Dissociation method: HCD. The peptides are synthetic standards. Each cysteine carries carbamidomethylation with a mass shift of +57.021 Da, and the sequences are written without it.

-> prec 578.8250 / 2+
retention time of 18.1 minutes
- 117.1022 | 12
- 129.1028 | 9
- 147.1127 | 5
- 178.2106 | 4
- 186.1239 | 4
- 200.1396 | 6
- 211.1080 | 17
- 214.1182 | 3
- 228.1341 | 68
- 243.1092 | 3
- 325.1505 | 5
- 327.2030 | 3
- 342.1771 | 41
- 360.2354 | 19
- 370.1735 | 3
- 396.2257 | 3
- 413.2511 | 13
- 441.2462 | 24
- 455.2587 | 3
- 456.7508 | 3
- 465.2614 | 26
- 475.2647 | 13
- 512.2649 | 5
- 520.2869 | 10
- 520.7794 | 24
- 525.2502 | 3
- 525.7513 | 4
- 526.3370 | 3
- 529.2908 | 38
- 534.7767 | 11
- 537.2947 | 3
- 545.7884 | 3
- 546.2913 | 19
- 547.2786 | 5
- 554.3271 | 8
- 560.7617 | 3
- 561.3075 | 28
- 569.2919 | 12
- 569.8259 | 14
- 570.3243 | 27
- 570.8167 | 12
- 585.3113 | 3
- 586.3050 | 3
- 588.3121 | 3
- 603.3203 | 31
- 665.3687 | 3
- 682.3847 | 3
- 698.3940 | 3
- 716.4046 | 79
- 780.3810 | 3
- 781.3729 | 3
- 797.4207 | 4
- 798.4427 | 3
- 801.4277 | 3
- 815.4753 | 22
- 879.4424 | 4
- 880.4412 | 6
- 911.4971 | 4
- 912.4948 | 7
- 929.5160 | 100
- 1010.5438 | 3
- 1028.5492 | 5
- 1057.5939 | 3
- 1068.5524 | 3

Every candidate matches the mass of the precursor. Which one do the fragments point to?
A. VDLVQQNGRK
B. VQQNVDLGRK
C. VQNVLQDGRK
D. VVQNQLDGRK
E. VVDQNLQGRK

C: VQNVLQDGRK. Per candidate, the matched b and y ions number 6 for A, 9 for B, 16 for C, 11 for D and 6 for E.

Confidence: 99%
Marked peaks: 147.1127 = y(1); 360.2354 = y(3); 475.2647 = y(4); 603.3203 = y(5); 716.4046 = y(6); 815.4753 = y(7); 929.5160 = y(8); 465.2614 = y(8)²⁺; 529.2908 = y(9)²⁺; 228.1341 = b(2); 342.1771 = b(3); 441.2462 = b(4); 554.3271 = b(5); 682.3847 = b(6); 797.4207 = b(7); 1010.5438 = b(9); 129.1028 = y(1)-H2O; 585.3113 = y(5)-H2O; 698.3940 = y(6)-H2O; 798.4427 = y(7)-NH3; 911.4971 = y(8)-H2O; 912.4948 = y(8)-NH3; 456.7508 = y(8)-NH3²⁺; 520.2869 = y(9)-H2O²⁺; 520.7794 = y(9)-NH3²⁺; 211.1080 = b(2)-NH3; 325.1505 = b(3)-NH3; 780.3810 = b(7)-NH3; 200.1396 = a(2); 413.2511 = a(4); 526.3370 = a(5); 569.8259 = precursor-H2O²⁺; 186.1239 = int. NV-CO; 214.1182 = int. NV; 243.1092 = int. QN; 327.2030 = int. NVL; 455.2587 = int. QNVL